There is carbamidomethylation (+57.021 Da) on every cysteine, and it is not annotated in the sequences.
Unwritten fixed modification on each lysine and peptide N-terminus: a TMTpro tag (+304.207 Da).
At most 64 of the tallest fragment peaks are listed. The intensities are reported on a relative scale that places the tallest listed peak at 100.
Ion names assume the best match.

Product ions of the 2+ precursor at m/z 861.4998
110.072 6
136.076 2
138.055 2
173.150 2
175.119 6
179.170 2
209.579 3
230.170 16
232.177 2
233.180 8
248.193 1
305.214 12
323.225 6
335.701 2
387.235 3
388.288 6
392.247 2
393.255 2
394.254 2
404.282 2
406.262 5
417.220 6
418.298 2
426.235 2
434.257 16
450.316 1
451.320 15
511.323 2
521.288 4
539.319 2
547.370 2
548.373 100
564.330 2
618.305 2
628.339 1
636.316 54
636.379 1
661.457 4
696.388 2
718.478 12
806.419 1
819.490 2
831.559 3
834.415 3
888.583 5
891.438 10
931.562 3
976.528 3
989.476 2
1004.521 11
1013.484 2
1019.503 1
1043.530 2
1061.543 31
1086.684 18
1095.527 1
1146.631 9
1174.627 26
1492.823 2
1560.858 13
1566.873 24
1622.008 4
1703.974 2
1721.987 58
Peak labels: 451.320 y1; 548.373 y2; 661.457 y3; 718.478 y4; 831.559 y5; 888.583 y6; 1086.684 y8; 434.257 b1; 521.288 b2; 636.316 b3; 834.415 b5; 891.438 b6; 1004.521 b7; 1061.543 b8; 1174.627 b9; 618.305 b3-18; 1043.530 b8-18; 406.262 a1; 806.419 a5; 976.528 a7; 1146.631 a9; 1721.987 prec; 426.235 int. PTGLG; 539.319 int. PTGLGI; 305.214 tag ion
Peptide candidates:
#1 ESDPTGLGIPK [confident, 99%]
Mods: only the fixed ones; Theoretical neutral mass: 1720.9856 Da; Precursor mass error: -0.3 ppm; Matched intensity: 73%; Bonds covered: 9 of 10; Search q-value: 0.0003; Order not shown by the fragments: P4-T5

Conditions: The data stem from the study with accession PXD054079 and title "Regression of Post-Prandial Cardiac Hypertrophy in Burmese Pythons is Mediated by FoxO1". The specimen is from Python bivittatus. Protease used: trypsin. Measured on Q Exactive HF-X. Fragment peaks have been charge-reduced to 1+ wherever their charge could be determined.